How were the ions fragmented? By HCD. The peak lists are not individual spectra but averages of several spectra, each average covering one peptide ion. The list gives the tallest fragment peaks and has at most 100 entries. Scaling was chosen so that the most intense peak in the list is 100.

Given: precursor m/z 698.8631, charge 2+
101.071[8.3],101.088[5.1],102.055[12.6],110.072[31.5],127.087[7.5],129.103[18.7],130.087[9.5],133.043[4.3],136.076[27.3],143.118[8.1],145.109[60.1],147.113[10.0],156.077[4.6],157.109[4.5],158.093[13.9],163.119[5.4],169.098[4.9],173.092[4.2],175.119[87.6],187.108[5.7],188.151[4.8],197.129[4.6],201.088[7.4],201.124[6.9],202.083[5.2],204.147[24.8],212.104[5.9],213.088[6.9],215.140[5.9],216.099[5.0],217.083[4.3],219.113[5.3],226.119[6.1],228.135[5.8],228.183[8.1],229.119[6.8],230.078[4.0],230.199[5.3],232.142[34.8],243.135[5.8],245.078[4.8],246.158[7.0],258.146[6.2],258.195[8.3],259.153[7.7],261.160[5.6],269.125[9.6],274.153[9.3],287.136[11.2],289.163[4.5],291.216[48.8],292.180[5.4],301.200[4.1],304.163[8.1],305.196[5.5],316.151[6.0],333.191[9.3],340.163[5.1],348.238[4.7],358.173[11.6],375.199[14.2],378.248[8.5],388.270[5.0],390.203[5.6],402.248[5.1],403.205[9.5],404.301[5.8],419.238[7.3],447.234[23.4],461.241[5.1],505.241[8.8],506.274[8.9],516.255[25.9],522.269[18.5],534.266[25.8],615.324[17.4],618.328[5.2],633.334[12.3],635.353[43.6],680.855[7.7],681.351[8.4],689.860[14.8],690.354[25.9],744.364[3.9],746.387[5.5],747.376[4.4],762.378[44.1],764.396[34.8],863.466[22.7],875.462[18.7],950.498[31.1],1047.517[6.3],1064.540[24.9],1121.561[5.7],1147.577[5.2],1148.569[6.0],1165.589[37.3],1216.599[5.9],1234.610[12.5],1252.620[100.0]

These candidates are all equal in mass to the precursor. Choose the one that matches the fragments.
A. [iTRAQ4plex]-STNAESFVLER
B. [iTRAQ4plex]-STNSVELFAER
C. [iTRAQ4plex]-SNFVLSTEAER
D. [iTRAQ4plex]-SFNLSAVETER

Best fit: B
Matched b and y ions per candidate: 8 for A, 17 for B, 6 for C and 8 for D.

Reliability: very strong
Peak labels: 175.12 y1+, 304.16 y2+, 375.20 y3+, 522.27 y4+, 635.35 y5+, 764.40 y6+, 863.47 y7+, 950.50 y8+, 1064.54 y9+, 1165.59 y10+, 232.14 b1+, 333.19 b2+, 447.23 b3+, 534.27 b4+, 633.33 b5+, 762.38 b6+, 875.46 b7+, 157.11 y1-H2O+, 158.09 y1-NH3+, 287.14 y2-NH3+, 358.17 y3-NH3+, 505.24 y4-NH3+, 618.33 y5-NH3+, 746.39 y6-H2O+, 747.38 y6-NH3+, 1047.52 y9-NH3+, 1147.58 y10-H2O+, 1148.57 y10-NH3+, 516.26 b4-H2O+, 615.32 b5-H2O+, 744.36 b6-H2O+, 204.15 a1+, 305.20 a2+, 419.24 a3+, 506.27 a4+, 689.86 parent-H2O++, 690.35 parent-NH3++, 169.10 int(SV-H2O), 173.09 int(AE-CO), 187.11 int(SV), 201.09 int(AE), 201.12 int(VE-CO), 202.08 int(NS), 215.14 int(EL-CO), 216.10 int(TN), 219.11 int(FA), 229.12 int(VE), 243.14 int(EL), 261.16 int(LF), 316.15 int(SVE), 390.20 int(ELF), 461.24 int(ELFA), 102.06 E immonium, 145.11 whole tag